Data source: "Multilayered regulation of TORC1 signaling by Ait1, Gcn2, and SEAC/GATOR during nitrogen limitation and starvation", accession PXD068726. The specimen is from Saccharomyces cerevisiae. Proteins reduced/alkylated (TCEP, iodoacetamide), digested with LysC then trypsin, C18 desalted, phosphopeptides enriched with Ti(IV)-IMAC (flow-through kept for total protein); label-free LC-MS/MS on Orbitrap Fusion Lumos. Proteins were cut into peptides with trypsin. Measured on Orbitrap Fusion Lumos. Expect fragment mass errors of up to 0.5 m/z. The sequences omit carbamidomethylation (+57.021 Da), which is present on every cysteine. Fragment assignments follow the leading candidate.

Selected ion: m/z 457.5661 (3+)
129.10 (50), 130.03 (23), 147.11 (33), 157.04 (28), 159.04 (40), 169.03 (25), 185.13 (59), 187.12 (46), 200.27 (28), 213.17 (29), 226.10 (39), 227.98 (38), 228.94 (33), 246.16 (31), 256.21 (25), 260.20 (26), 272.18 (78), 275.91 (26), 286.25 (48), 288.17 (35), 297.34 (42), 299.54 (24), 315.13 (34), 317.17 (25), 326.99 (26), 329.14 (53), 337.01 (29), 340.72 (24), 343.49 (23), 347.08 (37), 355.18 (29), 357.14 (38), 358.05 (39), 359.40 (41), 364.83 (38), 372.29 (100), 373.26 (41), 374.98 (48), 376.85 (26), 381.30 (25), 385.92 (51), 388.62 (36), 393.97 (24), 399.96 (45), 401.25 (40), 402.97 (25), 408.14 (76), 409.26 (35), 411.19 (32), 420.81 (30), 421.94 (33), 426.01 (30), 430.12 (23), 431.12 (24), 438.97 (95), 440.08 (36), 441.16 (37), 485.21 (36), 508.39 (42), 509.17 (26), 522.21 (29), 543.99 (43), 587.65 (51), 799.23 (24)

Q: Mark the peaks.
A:
147.11	y1 +K
372.29	y3 +PQ
485.21	y4 +L
364.83	y6 2+ +DK
187.12	b2 +VS
129.10	y1-H2O
355.18	y3-NH3
169.03	b2-H2O
159.04	a2

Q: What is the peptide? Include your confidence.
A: VSAS[Phospho]FADKLPQK (85%); else VS[Phospho]ASFADKLPQK (15%)
The site of the modification is ambiguous.

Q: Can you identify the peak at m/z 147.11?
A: That peak, m/z 147.11, is y1: the last residue (K), charge 1+.

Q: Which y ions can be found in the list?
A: y1, y3, y4 and y6.